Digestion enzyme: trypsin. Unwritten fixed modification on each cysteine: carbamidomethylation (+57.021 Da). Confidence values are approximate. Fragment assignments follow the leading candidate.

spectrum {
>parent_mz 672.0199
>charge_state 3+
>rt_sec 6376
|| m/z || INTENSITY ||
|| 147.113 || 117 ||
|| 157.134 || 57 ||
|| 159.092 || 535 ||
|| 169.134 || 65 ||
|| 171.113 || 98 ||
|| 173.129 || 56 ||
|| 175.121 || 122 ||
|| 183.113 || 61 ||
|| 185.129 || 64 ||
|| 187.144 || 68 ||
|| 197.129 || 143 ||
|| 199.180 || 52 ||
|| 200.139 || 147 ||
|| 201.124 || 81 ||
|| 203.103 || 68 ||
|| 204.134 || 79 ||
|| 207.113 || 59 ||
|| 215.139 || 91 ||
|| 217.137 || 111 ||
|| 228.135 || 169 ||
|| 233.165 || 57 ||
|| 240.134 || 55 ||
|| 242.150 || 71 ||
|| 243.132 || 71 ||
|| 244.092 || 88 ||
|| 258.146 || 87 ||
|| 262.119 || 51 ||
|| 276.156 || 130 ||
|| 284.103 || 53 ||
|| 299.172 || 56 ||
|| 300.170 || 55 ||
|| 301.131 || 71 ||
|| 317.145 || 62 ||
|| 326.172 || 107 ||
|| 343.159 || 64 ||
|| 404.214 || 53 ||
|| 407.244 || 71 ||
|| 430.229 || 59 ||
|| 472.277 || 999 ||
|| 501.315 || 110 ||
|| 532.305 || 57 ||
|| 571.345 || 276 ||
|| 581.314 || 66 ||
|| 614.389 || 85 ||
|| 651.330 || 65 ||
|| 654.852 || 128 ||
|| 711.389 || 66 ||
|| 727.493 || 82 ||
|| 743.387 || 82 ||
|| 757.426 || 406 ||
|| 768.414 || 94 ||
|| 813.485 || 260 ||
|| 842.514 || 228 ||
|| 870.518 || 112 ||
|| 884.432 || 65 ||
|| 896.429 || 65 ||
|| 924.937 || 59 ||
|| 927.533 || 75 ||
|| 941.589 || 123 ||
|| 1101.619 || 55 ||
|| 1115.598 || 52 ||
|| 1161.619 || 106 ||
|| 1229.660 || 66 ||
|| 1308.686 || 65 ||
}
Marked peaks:
* 147.113 = y1 +K
* 276.156 = y2 +E
* 472.277 = y4 +PV
* 571.345 = y5 +V
* 757.426 = y6 +W
* 203.103 = b2 +TT
* 317.145 = b3 +N
* 430.229 = b4 +L
* 743.387 = b7 +ALE
* 258.146 = y2-H2O
* 884.432 = b9-NH3
* 157.134 = int LA-CO
* 169.134 = int VP-CO
* 185.129 = int LA
* 197.129 = int VP
* 200.139 = int NL-CO
* 215.139 = int LE-CO
* 228.135 = int NL
* 242.150 = int QL
* 243.132 = int LE
* 244.092 = int DQ
* 299.172 = int NLA
* 300.170 = int LW
* 326.172 = int PVE
* 159.092 = immonium W
Sequence: TTNLALEASDQLWVPVEK 0.99
Modifications: none
Error: -2.0 ppm
Intensity explained: 55%
Cleavages seen: 9 of 17
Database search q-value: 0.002
Observed mass: 2013.038 Da